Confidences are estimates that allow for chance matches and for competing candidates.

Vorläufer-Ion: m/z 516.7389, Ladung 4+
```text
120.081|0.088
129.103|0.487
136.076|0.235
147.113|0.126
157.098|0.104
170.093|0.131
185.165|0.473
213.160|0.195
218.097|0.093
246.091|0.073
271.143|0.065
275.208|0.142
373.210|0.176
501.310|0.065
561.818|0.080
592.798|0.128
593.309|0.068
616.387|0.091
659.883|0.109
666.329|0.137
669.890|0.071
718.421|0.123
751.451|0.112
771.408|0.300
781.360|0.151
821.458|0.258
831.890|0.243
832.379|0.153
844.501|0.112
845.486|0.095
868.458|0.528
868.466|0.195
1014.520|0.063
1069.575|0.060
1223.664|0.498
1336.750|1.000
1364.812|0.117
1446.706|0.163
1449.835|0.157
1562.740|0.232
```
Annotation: [(147.113, "y1+ +K"), (275.208, "y2+ +K"), (845.486, "y7+"), (1069.575, "y9+ +SH"), (592.798, "y10++ +D"), (666.329, "y11++ +F"), (1446.706, "y12+ +D"), (781.360, "y13++ +D"), (831.890, "y14++ +T"), (157.098, "b2+ +GV"), (271.143, "b3+ +N"), (373.210, "y3-NH3+"), (129.103, "a2+"), (120.081, "Imm-F")]
Putative IDs:
* GVNMTDDFDSHLQDVDKK | 99%
Modifications: none | Formula: C86H134N24O33S | Theoretical neutral mass: 2062.9266 Da | Mass error: -0.0 ppm | Bonds covered: 11 of 17 | Observed mass: 2062.926 Da

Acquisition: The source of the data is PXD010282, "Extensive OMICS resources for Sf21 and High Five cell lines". Species in the dataset: Spodoptera frugiperda and Trichoplusia ni. The sample: strain: High Five; material: cells; extract: tryptic peptides, high pH reversed-phase prefractionated; method: MaxQuant Andromeda peak list, HCD FTMS. The digestion used trypsin. The peak lists were processed by MaxQuant, which moves fragments of known charge to their 1+ m/z.